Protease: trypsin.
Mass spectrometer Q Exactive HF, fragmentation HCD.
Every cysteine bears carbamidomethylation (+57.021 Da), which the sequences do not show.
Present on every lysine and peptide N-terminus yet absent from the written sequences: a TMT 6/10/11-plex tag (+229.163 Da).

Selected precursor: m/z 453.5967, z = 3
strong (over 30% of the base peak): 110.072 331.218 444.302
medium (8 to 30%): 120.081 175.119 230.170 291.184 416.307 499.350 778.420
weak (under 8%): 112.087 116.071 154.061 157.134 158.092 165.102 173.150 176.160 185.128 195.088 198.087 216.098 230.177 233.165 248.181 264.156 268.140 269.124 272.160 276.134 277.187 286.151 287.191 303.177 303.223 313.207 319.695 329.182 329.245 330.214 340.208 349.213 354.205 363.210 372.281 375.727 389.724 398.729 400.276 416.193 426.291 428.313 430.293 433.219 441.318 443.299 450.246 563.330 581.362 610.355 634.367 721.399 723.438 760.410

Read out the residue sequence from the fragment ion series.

The precursor appears at m/z 453.5967 with charge 3+; its neutral mass is 1357.768 Da.

For the y series, read from the C-terminus and start from water plus a proton (19.018):
y1 175.119: +156.101 = R
y2 303.177: +128.058 = Q
y3 450.246: +147.069 = F
y4 563.330: +113.084 = L/I
y5 634.367: +71.037 = A
y6 721.399: +87.032 = S
y7 778.420: +57.021 = G
From the final y ion to the full peptide (MH+): 580.36 = a gap, left open

b ladder, read from the N-terminal end, beginning with a proton (1.007):
b1 331.218: +330.211 = T with the terminal +229.16
b2 444.302: +113.084 = L/I
b3 581.362: +137.060 = H

The matched sequence, TLHGSALFQR, has a theoretical mass of 1357.767 Da. The steps do not tell L from I, so the letters chosen there are not shown by the ladders.

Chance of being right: 0.99
Fragment ions: {"175.119": "y1", "303.177": "y2", "450.246": "y3", "563.330": "y4", "634.367": "y5", "721.399": "y6", "778.420": "y7", "331.218": "b1", "444.302": "b2", "581.362": "b3", "291.184": "b3++", "319.695": "b4++", "363.210": "b5++", "398.729": "b6++", "158.092": "y1-NH3", "286.151": "y2-NH3", "433.219": "y3-NH3", "760.410": "y7-H2O", "426.291": "b2-H2O", "354.205": "b5-H2O++", "389.724": "b6-H2O++", "303.223": "a1", "416.307": "a2", "157.134": "int AL-CO", "185.128": "int AL", "195.088": "int HG", "198.087": "int GSA-H2O", "216.098": "int GSA", "272.160": "int SAL", "276.134": "int FQ", "329.182": "int GSAL", "110.072": "imm H", "112.087": "imm R-NH3", "120.081": "imm F", "230.170": "cleaved tag"}